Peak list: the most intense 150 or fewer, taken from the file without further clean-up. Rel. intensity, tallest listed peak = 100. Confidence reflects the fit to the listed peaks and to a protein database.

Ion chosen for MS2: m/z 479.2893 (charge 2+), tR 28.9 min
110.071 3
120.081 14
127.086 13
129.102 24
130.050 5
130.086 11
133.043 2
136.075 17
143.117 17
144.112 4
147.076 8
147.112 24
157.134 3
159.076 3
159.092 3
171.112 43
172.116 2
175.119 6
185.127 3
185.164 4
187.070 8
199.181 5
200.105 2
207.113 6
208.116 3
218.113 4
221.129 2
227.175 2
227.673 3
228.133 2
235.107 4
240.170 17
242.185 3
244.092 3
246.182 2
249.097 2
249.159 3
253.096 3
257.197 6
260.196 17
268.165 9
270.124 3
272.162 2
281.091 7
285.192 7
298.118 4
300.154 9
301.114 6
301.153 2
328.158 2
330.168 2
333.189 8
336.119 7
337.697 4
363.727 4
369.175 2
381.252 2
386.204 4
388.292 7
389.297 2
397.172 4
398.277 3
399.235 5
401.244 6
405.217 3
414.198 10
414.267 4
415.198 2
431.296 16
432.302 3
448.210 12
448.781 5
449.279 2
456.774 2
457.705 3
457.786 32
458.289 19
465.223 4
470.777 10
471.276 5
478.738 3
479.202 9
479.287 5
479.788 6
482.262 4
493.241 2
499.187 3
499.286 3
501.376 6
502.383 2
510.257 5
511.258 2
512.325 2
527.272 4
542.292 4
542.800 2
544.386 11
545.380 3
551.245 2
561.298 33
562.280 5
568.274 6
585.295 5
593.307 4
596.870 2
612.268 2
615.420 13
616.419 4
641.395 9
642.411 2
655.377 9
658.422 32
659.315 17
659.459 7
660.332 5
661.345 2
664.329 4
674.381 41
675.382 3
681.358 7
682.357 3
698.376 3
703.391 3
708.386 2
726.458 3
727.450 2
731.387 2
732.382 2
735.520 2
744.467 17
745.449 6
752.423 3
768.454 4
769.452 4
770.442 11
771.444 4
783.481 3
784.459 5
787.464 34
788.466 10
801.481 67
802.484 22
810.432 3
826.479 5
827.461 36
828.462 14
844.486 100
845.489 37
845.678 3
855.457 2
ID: LGENLK(+43.01)IK [probable]
Mods: carbamylation on K6; Monoisotopic mass: 956.5655 Da; Bonds covered: 7 of 7; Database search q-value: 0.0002; Species: Homo sapiens
Identified fragments: y_1 (147.112); y_2 (260.196); y_3 (431.296); y_5 (658.422); y_6 (787.464); y_7 (844.486); b_2 (171.112); b_3 (300.154); b_4 (414.198); b_6 (698.376); y_1-H2O (129.102); y_1-NH3 (130.086); y_2-H2O (242.185); y_3-NH3 (414.267); y_5-NH3 (641.395); y_6-H2O (769.452); y_6-NH3 (770.442); y_7-H2O (826.479); y_7-NH3 (827.461); b_4-NH3 (397.172); b_5-NH3 (510.257); b_6-NH3 (681.358); a_2 (143.117); a_3 (272.162); a_4 (386.204); precursor-NH3++ (470.777); precursor++ (479.287); int GE-CO (159.076); int GE (187.070); int NL (228.133); int EN (244.092); int LK(+43.01)-CO (257.197); int LK(+43.01) (285.192); int GEN (301.114); int LK(+43.01)I (398.277); int NLK(+43.01) (399.235); b_2 M+1 (172.116); b_4 M+1 (415.198); y_3 M+1 (432.302); precursor-NH3++ M+1 (471.276); precursor++ M+1 (479.788); b_5-NH3 M+1 (511.258); b_6-NH3 M+1 (682.357); y_6-NH3 M+1 (771.444); y_6 M+1 (788.466); y_7-NH3 M+1 (828.462); y_7 M+1 (845.489)

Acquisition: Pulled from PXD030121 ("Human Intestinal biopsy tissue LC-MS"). Origin (species): Homo sapiens. Sample details: material: colon biopsy tissue; clinical group: severe ulcerative colitis; treatment: none (no infliximab history). enzyme=trypsin. Instrument used: Orbitrap Exploris 480. Fragmentation used: HCD.